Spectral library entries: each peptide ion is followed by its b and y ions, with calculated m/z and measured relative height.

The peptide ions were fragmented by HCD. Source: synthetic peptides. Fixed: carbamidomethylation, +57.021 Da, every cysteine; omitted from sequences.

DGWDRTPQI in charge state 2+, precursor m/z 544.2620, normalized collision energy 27
132.102; 71 y1
357.213; 48 y3
359.135; 25 b3
478.715; 31 b8^2+
614.362; 17 y5
630.263; 30 b5
729.389; 100 y6
731.311; 91 b6
956.422; 76 b8

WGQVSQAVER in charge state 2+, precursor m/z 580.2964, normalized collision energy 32
175.119; 12 y1
244.108; 13 b2
301.666; 1 y5^2+
304.162; 12 y2
345.182; 2 y6^2+
372.167; 32 b3
394.717; 1 y7^2+
403.230; 11 y3
458.746; 1 y8^2+
471.235; 4 b4
474.267; 27 y4
487.257; 1 y9^2+
558.267; 2 b5
602.326; 19 y5
686.326; 1 b6
689.358; 100 y6
757.363; 1 b7
788.426; 61 y7
856.431; 1 b8
916.485; 19 y8
973.506; 62 y9

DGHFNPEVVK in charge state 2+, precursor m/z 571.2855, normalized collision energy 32
147.113; 67 y1
173.056; 1 b2
246.181; 57 y2
310.115; 100 b3
334.643; 6 b6^2+
345.250; 22 y3
399.164; 22 b7^2+
448.698; 6 b8^2+
457.183; 32 b4
474.292; 4 y4
485.261; 79 y8^2+
498.233; 1 b9^2+
513.772; 20 y9^2+
668.279; 3 b6
685.388; 42 y6
797.321; 51 b7
832.456; 73 y7
896.390; 48 b8
969.515; 2 y8
995.458; 13 b9

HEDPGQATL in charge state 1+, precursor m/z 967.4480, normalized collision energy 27
267.109; 7 b2
382.136; 26 b3
479.188; 2 b4
536.210; 5 b5
586.320; 100 y6
664.269; 25 b6
701.346; 24 y7
735.306; 34 b7
830.389; 3 y8
836.353; 19 b8

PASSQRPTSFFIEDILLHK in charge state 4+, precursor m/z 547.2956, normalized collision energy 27
147.113; 10 y1
169.097; 15 b2
255.674; 2 y4^2+
284.172; 12 y2
312.216; 10 y5^2+
314.164; 3 b6^2+
369.729; 8 y6^2+
397.256; 15 y3
413.214; 2 b8^2+
434.250; 17 y7^2+
456.730; 10 b9^2+
490.792; 9 y8^2+
510.340; 26 y4
530.265; 66 b10^2+
603.799; 100 b11^2+
623.424; 13 y5
627.321; 3 b6
644.351; 8 y16^3+
660.341; 24 b12^2+
673.362; 29 y17^3+
680.690; 4 b18^3+
697.041; 22 y18^3+
724.862; 5 b13^2+
738.451; 33 y6
782.376; 31 b14^2+
867.493; 35 y7
980.578; 7 y8
1059.522; 4 b10
1206.590; 3 b11

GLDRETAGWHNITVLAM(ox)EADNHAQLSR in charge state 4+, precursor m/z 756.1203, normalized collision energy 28
171.113; 6 b2
175.119; 28 y1
262.151; 17 y2
286.140; 5 b3
356.198; 13 y6^2+
375.235; 15 y3
413.220; 19 y7^2+
470.733; 6 y8^2+
503.294; 21 y4
506.252; 17 y9^2+
562.268; 49 b10^2+
570.773; 8 y10^2+
571.283; 11 b5
574.331; 47 y5
619.289; 100 b11^2+
644.291; 9 y11^2+
672.331; 7 b6
675.831; 32 b12^2+
679.337; 13 y18^3+
679.810; 17 y12^2+
711.390; 21 y6
726.355; 22 b13^2+
736.352; 47 y13^2+
741.364; 14 y19^3+
743.368; 16 b7
775.889; 20 b14^2+
785.886; 14 y14^2+
800.390; 16 b8
817.733; 4 y22^3+
825.433; 23 y7
832.431; 18 b15^2+
836.410; 23 y15^2+
867.950; 11 b16^2+
892.952; 10 y16^2+
940.460; 27 y8
941.467; 24 b17^2+
949.973; 5 y17^2+
986.469; 54 b9
1011.497; 18 y9
1018.503; 4 y18^2+
1123.528; 8 b10
1140.539; 13 y10
1224.572; 4 b22^2+
1287.575; 5 y11